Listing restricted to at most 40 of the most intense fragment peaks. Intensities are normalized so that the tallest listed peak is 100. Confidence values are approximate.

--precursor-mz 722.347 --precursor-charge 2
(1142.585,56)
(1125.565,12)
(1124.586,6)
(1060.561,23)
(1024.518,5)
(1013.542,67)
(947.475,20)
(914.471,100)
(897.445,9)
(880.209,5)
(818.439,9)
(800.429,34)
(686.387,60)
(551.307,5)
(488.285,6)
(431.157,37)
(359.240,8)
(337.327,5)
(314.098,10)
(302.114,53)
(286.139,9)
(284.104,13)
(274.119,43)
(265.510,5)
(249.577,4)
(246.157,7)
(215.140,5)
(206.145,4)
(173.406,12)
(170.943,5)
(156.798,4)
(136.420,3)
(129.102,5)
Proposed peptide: DWEVNNPTELAR (0.99)
Mods: none
Theoretical neutral mass: 1442.6790 Da
Matched intensity: 78%
Bond coverage: 8 of 11
Protein: Catalase-peroxidase (katG, A0A0D8FQQ1)
Stretches of unproven order: D1-W2, P7-T8, A11-R12
Marked peaks:
(1142.585,56) [y10]
(1125.565,12) [y10-NH3]
(1124.586,6) [unknown]
(1060.561,23) [unknown]
(1024.518,5) [unknown]
(1013.542,67) [y9]
(947.475,20) [unknown]
(914.471,100) [y8]
(897.445,9) [y8-NH3]
(880.209,5) [unknown]
(818.439,9) [unknown]
(800.429,34) [y7]
(686.387,60) [y6]
(551.307,5) [unknown]
(488.285,6) [y4]
(431.157,37) [b3]
(359.240,8) [y3]
(337.327,5) [unknown]
(314.098,10) [unknown]
(302.114,53) [b2]
(286.139,9) [unknown]
(284.104,13) [b2-H2O]
(274.119,43) [a2]
(265.510,5) [unknown]
(249.577,4) [unknown]
(246.157,7) [y2]
(215.140,5) [unknown]
(206.145,4) [unknown]
(173.406,12) [unknown]
(170.943,5) [unknown]
(156.798,4) [unknown]
(136.420,3) [unknown]
(129.102,5) [unknown]

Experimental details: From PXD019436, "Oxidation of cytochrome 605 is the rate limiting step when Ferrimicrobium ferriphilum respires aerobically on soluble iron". The biological source of the sample is Ferrimicrobium acidiphilum DSM 19497. Sample conditions: strain: DSM 19497; material: cells. The digest was prepared with trypsin. Instrument and fragmentation method: Orbitrap Fusion, HCD.